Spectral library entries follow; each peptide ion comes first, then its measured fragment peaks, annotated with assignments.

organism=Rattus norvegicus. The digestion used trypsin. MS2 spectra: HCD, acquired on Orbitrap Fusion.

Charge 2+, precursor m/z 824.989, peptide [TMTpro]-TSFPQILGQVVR
[120.081,97] <immonium F>
[136.076,155]
[173.500,287]
[175.119,444] <y1>
[226.119,270]
[230.170,238]
[233.180,78]
[305.214,185] <whole tag>
[323.225,87]
[339.203,189] <int PQI>
[373.256,75] <y3>
[378.267,80] <a1>
[406.262,239] <b1>
[433.241,169]
[451.320,124]
[452.286,96] <int PQIL>
[475.284,92] <b2-H2O>
[489.782,85]
[493.294,296] <b2>
[508.341,81]
[558.336,101] <y5>
[612.368,170] <a3>
[640.362,394] <b3>
[671.420,100] <y6>
[721.405,150]
[865.473,310] <b5>
[978.558,154] <b6>
[1009.615,498] <y9>
[1156.684,123] <y10>
[1243.715,220] <y11>
[1344.764,77]
[1419.804,127]
[1475.827,75]
[1476.828,173]
[1487.834,245]
[1488.832,531]
[1491.844,359]
[1492.848,365]
[1493.851,921]
[1494.851,999]
Certainty: secure, 99%

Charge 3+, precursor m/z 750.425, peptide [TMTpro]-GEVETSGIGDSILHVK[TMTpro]
[173.499,111]
[209.140,91] <int HV-CO>
[230.170,230]
[233.180,80]
[237.135,83] <int HV>
[251.150,131] <int LH>
[305.214,160] <whole tag>
[344.227,394] <y3++>
[388.288,80]
[400.769,84] <y4++>
[410.722,98]
[436.228,115]
[451.320,999] <y1>
[452.283,80]
[473.744,257]
[491.278,149] <b2>
[500.827,60] <y6++>
[538.352,64]
[539.291,85]
[550.388,703] <y2>
[564.404,59]
[590.347,221] <b3>
[687.447,519] <y3>
[695.442,100]
[696.444,102]
[719.390,292] <b4>
[744.389,64]
[800.531,209] <y4>
[820.437,117] <b5>
[907.469,113] <b6>
[946.480,74] <b7-H2O>
[964.490,352] <b7>
[1077.575,164] <b8>
[1172.696,73] <y8>
[1249.623,103] <b10>
[1318.643,80] <b11-H2O>
[1336.655,91] <b11>
[1343.718,60]
[1344.722,90]
[1449.738,63] <b12>
Certainty: secure, 99%

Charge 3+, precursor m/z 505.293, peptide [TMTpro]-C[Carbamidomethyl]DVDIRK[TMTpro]
[173.499,51]
[175.119,50]
[230.170,109]
[233.180,47]
[253.166,104]
[270.192,94] <int IR>
[288.203,418]
[305.214,185] <whole tag>
[352.243,34] <y3-NH3++>
[360.756,999] <y3++>
[388.288,95]
[451.320,190] <y1>
[465.245,78] <b1>
[467.804,72] <y5++>
[541.285,81]
[542.342,73]
[545.352,40]
[548.362,32]
[559.369,228]
[562.379,181]
[580.272,273] <b2>
[590.394,73] <y2-NH3>
[676.868,62]
[677.368,80]
[678.372,85]
[679.341,43] <b3>
[680.377,73]
[794.367,376] <b4>
[1174.568,29]
[1175.570,32]
[1180.586,30]
[1182.592,29]
[1191.594,90]
[1193.589,78]
[1195.592,39]
[1197.613,105]
[1199.612,59]
[1201.624,65]
[1203.631,70]
[1205.628,68]
Certainty: secure, 98%